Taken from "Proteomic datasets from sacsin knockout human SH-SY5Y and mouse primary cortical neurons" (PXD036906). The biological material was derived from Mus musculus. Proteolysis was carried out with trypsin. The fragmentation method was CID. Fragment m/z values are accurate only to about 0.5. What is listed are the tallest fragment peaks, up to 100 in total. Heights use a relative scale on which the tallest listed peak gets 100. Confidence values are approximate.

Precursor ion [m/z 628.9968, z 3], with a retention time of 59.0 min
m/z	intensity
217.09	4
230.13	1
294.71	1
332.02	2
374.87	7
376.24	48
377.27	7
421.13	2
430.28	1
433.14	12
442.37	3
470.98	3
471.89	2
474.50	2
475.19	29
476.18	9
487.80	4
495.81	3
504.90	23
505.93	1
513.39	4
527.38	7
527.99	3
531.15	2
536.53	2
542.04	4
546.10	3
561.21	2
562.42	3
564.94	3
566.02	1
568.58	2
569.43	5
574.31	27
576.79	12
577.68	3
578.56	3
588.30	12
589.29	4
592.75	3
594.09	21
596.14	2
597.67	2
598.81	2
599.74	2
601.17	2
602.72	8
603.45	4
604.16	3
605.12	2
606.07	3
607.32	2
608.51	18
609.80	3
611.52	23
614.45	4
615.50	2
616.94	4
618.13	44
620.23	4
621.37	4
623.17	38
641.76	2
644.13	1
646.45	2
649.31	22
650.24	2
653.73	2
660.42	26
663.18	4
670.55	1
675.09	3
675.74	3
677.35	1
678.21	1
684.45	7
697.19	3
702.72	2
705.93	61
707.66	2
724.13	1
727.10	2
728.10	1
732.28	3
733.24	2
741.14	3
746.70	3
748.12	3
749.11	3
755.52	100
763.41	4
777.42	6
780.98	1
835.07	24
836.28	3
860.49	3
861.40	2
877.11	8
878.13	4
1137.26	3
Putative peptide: (+229.16)-DVSGSSDPYC(+57.02)LVK(+229.16) (prob. 99%)
Mods: a TMT 6/10/11-plex tag on the N-terminus, carbamidomethylation on C10 and a TMT 6/10/11-plex tag on K13 | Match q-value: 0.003 | Source protein: RasGAP-activating-like protein 1 (Rasal1, Q9Z268) | Protein positions: 21-33 | Protein's organism: Mus musculus | Neutral mass: 1883.969 Da | Order not shown by the fragments: D1-S6, P8-L11
What each peak is: 376.24 y1, 377.27 y1 13C, 475.19 y2, 476.18 y2 13C, 504.90 y6²⁺, 562.42 y7²⁺, 588.30 y3 or b4, 623.17 parent-H2O³⁺, 649.31 y9²⁺ or b10²⁺, 705.93 b11²⁺, 755.52 b12²⁺, 877.11 b7, 878.13 b7 13C